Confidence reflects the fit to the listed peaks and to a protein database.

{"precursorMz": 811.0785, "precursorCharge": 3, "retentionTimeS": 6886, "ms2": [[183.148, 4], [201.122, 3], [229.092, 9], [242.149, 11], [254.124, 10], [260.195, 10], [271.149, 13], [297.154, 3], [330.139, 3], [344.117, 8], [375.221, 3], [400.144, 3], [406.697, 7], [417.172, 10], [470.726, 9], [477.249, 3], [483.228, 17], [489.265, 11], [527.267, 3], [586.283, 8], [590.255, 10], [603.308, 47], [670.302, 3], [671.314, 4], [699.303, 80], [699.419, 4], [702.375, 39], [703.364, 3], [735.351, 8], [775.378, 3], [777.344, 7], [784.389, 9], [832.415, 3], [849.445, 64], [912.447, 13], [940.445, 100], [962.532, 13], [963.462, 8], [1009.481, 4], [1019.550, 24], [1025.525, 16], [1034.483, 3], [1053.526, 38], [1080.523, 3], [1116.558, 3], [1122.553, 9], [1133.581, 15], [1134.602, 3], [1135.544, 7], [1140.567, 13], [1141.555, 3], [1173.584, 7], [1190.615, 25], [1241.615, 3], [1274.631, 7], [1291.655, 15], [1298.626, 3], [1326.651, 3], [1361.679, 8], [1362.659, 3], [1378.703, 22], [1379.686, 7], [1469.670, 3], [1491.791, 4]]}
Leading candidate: NRPDSELQLSTGNGLFVNNDLK
Estimated confidence: high
Mods: none; Elemental formula: C103H167N31O37; Theoretical neutral mass: 2430.2139 Da; Mass error: -0.1 ppm; Matched intensity: 86%; Bonds covered: 17 of 21; Precursor neutral mass: 2430.214 Da
Labelled peaks: 260.20 y2, 375.22 y3, 489.27 y4, 603.31 y5, 702.38 y6, 849.45 y7, 962.53 y8, 1019.55 y9, 1133.58 y10, 1190.62 y11, 1291.66 y12, 1378.70 y13, 1491.79 y14, 271.15 b2, 483.23 b4, 699.30 b6, 406.70 b7^2+, 940.45 b8, 470.73 b8^2+, 1053.53 b9, 527.27 b9^2+, 1140.57 b10, 1241.62 b11, 1298.63 b12, 735.35 b14^2+, 586.28 y5-NH3, 832.42 y7-NH3, 1116.56 y10-NH3, 1173.58 y11-NH3, 1274.63 y12-NH3, 1361.68 y13-NH3, 254.12 b2-NH3, 1122.55 b10-H2O, 963.46 b18-NH3^2+, 912.45 a8, 201.12 LS internal, 229.09 NN internal, 242.15 LQ internal, 330.14 TGNG internal, 344.12 NND internal, 670.30 PDSELQ internal

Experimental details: Peptides were generated by digestion with trypsin. Acquisition was done on Q Exactive Plus.